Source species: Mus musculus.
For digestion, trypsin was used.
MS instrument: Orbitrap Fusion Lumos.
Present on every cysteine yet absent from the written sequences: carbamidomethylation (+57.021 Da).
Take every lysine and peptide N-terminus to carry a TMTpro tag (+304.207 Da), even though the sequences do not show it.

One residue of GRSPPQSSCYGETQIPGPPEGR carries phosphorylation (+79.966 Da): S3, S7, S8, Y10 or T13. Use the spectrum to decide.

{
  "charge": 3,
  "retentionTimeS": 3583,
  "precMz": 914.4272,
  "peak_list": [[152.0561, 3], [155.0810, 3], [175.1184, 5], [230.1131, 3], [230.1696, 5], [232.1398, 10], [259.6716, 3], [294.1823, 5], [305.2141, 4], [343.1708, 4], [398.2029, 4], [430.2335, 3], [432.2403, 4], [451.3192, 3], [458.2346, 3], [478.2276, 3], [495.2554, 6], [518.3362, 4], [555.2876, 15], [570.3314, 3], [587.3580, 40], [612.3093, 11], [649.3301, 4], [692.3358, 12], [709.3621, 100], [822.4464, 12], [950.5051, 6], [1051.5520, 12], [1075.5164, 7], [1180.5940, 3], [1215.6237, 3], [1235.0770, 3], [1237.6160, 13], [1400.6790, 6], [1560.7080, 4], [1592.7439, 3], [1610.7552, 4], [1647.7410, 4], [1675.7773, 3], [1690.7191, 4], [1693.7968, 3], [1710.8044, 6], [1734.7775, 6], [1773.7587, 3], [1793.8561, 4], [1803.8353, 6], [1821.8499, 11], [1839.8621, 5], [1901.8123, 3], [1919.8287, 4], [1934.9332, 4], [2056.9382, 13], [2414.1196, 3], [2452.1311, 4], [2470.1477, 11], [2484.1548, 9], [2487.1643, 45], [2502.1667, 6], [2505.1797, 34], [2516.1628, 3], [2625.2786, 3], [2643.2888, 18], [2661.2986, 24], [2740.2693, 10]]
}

Assigned site S3: GRS(ph)PPQSSCYGETQIPGPPEGR. Judged by y16 at 1734.7775 and y19 at 2056.9382, the fit is to S3 and not to S7. Placement on S3 fits y15 at 1647.7410, y16 at 1734.7775 and y19 at 2056.9382; placement on S8 does not. The ions y13 at 1400.6790, y16 at 1734.7775 and y19 at 2056.9382 fit S3 and not Y10.

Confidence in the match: 99%
What each peak is:
175.1184	y1
232.1398	y2
458.2346	y4
555.2876	y5
612.3093	y6
709.3621	y7
822.4464	y8
950.5051	y9
1051.5520	y10
1180.5940	y11
1237.6160	y12
1400.6790	y13
1560.7080	y14
1647.7410	y15
1734.7775	y16
2056.9382	y19
518.3362	b2
259.6716	b2(2+)
343.1708	b3(2+)
1690.7191	b12
1919.8287	b14
692.3358	y7-NH3
587.3580	b3-H3PO4
294.1823	b3-H3PO4(2+)
1592.7439	b12-H3PO4
1693.7968	b13-H3PO4
1773.7587	b13-H2O
1821.8499	b14-H3PO4
1901.8123	b14-H2O
1934.9332	b15-H3PO4
155.0810	PG internal
230.1131	TQ internal
478.2276	PGPPE internal
305.2141	whole tag